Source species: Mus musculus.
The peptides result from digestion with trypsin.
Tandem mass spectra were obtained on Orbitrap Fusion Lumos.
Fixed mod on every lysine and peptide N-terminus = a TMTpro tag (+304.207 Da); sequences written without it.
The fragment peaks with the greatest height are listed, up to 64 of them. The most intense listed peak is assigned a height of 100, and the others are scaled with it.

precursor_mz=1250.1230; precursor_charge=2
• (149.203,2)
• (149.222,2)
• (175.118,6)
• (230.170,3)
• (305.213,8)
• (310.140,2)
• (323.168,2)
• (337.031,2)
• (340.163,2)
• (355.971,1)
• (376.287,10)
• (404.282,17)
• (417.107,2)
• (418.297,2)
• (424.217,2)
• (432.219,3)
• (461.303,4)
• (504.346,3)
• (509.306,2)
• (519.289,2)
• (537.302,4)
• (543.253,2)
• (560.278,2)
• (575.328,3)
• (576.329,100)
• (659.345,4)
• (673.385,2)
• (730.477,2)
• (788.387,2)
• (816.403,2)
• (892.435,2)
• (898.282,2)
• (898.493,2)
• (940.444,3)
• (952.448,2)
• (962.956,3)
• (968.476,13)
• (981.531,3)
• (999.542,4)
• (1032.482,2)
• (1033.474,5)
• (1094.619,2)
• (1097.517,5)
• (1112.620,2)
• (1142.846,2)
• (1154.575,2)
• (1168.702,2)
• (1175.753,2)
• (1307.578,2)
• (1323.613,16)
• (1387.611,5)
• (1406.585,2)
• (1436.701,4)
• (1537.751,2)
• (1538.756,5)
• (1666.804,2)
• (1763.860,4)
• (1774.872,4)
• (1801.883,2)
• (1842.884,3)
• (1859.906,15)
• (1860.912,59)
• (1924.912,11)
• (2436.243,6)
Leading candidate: VGDPPQTLPEEPM(+15.99)EVQGAER
Confidence: 0.99
Molecular formula: C100[13C]7H172N26[15N]2O38S
Precursor mass error: +1.2 ppm
Backbone bonds with an ion: 13 of 19
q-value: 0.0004
Protein: Large proline-rich protein BAG6 (Bag6, Q9Z1R2)
Protein's organism: Mus musculus
Precursor neutral mass: 2498.231 Da
Marked peaks: b3 = 576.329, b1 = 404.282, y12-CH4SO = 1323.613, y17-CH4SO = 1859.906, y9-CH4SO = 968.476, a1 = 376.287, intact tag = 305.213, y1 = 175.118, y12 = 1387.611, y10-CH4SO = 1097.517, b7 = 999.542, y13-CH4SO = 1436.701, b2 = 461.303, int(PPQTL) = 537.302, y6 = 659.345, b7-H2O = 981.531, y4 = 432.219, b6 = 898.493, b4 = 673.385, y5 = 560.278, b8 = 1112.620, int(PPQT) = 424.217, b8-H2O = 1094.619, y7 = 788.387, y14-CH4SO = 1537.751, y9 = 1032.482, y5-NH3 = 543.253, int(DPP) = 310.140, int(PPQ) = 323.168